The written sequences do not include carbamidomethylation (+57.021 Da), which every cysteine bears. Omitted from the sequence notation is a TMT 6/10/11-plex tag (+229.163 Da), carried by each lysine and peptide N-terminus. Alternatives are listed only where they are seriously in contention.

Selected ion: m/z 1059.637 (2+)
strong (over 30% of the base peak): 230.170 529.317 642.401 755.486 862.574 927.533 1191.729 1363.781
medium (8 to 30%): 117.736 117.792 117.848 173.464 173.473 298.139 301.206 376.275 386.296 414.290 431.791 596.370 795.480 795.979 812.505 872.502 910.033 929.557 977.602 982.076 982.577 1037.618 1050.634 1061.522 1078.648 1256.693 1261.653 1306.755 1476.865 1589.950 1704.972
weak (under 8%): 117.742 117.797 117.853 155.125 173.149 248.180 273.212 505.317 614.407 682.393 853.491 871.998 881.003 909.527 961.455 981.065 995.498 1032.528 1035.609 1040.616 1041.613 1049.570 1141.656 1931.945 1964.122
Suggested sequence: AIDILGDLTDKEK
Match probability: 0.99
Molecular formula: C86[13C]12H167N18[15N]3O29; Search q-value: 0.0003
Fragment matches: {"whole tag": 230.170, "a1": 273.212, "b1": 301.206, "y1": 376.275, "a2": 386.296, "b2": 414.290, "y2": 505.317, "b3": 529.317, "y6 2+": 596.370, "a4": 614.407, "b4": 642.401, "y8 2+": 682.393, "b5": 755.486, "y10 2+": 795.480, "y10 2+ M+1": 795.979, "b6": 812.505, "y3": 862.574, "b12 2+": 871.998, "b12 2+ M+1": 872.502, "y12 2+": 909.527, "y12 2+ M+1": 910.033, "b7": 927.533, "y4": 977.602, "b8": 1040.616, "b8 M+1": 1041.613, "parent-H2O 2+": 1050.634, "y5": 1078.648, "b9": 1141.656, "y6": 1191.729, "b10": 1256.693, "y7": 1306.755, "y8": 1363.781, "y9": 1476.865, "y10": 1589.950, "y11": 1704.972}

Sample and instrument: Taxon: Thermochaetoides thermophila. The sample: strain: CGMCC 3.17990; material: mycelium; medium: CCM medium; time: 3 days growth; temperature: 30, 50 and 55 °C mixed in one TMT set; fraction: 1. Proteolysis was carried out with trypsin. For these measurements the instrument was Q Exactive Plus and fragmentation was done by HCD.